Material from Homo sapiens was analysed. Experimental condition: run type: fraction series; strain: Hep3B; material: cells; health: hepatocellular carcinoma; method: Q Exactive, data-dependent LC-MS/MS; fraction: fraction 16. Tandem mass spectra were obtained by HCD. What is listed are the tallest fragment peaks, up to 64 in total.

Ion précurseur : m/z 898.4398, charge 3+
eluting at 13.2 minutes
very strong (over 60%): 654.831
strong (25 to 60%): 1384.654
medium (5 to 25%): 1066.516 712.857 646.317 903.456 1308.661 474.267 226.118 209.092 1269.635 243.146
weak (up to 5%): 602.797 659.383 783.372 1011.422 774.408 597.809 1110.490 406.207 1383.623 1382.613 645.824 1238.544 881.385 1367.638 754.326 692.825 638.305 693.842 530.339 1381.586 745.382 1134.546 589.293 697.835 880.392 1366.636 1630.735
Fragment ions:
530.339: y4
659.383: y5 +E
774.408: y6 +D
903.456: y7 +E
1066.516: y8 +Y
597.809: y9++ +K
1308.661: y10 +N
654.831: y10++
589.293: y9-NH3++
645.824: y10-H2O++
646.317: y10-NH3++
243.146: int KN
406.207: int NKY
Shortlist:
1. [Carbamyl]-RNMQDLVEDLKNKYEDEINKR (confidence 90%)
Molecular formula: C112H185N35O40S | Calculated mass: 2692.3239 Da | Mass error: -9.8 ppm | Bonds covered: 7 of 20